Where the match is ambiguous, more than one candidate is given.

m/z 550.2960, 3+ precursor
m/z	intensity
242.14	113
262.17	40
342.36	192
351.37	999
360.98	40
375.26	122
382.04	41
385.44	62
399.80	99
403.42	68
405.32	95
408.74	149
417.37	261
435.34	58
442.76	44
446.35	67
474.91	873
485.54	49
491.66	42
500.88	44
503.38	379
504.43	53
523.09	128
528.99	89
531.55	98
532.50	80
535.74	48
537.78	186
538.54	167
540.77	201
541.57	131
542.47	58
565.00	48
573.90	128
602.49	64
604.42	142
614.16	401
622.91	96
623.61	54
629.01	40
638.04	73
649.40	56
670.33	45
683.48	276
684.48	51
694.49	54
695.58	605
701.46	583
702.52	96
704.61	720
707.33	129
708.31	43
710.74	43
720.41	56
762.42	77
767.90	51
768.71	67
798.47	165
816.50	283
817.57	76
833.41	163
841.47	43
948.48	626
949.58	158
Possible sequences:
1) IKYPM[Oxidation]LADPTGALSR	0.99
Mods: oxidation on M5
Elemental formula: C73H121N19O22S
Theoretical neutral mass: 1647.8654 Da
Matched intensity: 74%
Bond coverage: 11 of 14
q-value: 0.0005
Precursor neutral mass: 1647.866 Da
Order not fixed by the main ion series: I1-K2, P4-M5, S14-R15
Peak assignments:
  262.17 y2
  375.26 y3
  446.35 y4
  503.38 y5
  604.42 y6
  701.46 y7
  351.37 y7++
  816.50 y8
  500.88 y10++
  622.91 y12++
  704.61 y13++
  242.14 b2
  405.32 b3
  649.40 b5
  762.42 b6
  833.41 b7
  417.37 b7++
  948.48 b8
  474.91 b8++
  573.90 b10++
  602.49 b11++
  638.04 b12++
  694.49 b13++
  683.48 y7-H2O
  342.36 y7-H2O++
  798.47 y8-H2O
  399.80 y8-H2O++
  435.34 y9-H2O++
  695.58 y13-H2O++
  504.43 y5 iso1
  684.48 y7-H2O iso1
  702.52 y7 iso1
  817.57 y8 iso1
  949.58 b8 iso1

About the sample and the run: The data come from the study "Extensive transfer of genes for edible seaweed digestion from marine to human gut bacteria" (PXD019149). The analysed material came from Bacteroides thetaiotaomicron. Bacteroides thetaiotaomicron strain 3731 was grown on seaweed-derived carrageenan or galactose as the sole carbon source, in triplicate. Soluble, secreted and membrane proteomes were enriched and analysed by LC-MS/MS to find proteins used in seaweed polysaccharide degradation. The peptides result from digestion with trypsin. The mass spectrometer used was LTQ Orbitrap Classic, with CID as the fragmentation method. The fragment scans are low resolution (about ±0.5 m/z).